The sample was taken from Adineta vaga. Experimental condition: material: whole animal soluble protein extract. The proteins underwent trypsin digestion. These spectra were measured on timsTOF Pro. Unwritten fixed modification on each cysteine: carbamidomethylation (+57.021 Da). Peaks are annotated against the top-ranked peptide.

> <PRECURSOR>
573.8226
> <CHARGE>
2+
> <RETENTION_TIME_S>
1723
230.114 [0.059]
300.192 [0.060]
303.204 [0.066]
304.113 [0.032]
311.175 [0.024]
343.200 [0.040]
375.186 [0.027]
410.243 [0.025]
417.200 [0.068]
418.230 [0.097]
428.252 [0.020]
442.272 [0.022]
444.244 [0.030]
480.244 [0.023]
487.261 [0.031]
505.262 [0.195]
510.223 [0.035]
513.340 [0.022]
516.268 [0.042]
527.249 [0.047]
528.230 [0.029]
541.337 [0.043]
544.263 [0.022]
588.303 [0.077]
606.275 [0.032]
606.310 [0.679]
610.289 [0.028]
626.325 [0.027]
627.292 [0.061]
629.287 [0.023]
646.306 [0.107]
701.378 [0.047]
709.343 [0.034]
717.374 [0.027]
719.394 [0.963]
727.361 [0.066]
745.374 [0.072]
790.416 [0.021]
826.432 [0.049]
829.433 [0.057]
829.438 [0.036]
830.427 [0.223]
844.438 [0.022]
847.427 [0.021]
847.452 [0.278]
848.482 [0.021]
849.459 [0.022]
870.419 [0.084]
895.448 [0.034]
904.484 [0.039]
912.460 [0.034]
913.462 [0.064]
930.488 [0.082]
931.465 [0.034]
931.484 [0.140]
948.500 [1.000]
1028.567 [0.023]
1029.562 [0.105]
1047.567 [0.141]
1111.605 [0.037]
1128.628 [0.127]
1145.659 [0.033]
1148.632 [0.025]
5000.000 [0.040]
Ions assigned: 303.20 = y3, 418.23 = y4, 505.26 = y5, 606.31 = y6, 719.39 = y7, 847.45 = y8, 948.50 = y9, 1047.57 = y10, 300.19 = b3, 428.25 = b4, 541.34 = b5, 844.44 = b8, 588.30 = y6-H2O, 701.38 = y7-H2O, 829.44 = y8-H2O, 830.43 = y8-NH3, 930.49 = y9-H2O, 931.47 = y9-NH3, 1029.56 = y10-H2O, 410.24 = b4-H2O, 826.43 = b8-H2O, 513.34 = a5, 230.11 = int(TQ), 304.11 = int(TSD), 343.20 = int(TQL), 417.20 = int(LTSD), 444.24 = int(TQLT)
Candidate sequences: {"VVTQLTSDVGK": 0.99}
Modified residues: none; Error: +1.3 ppm; Intensity explained: 74%; Order not shown by the fragments: V9-K11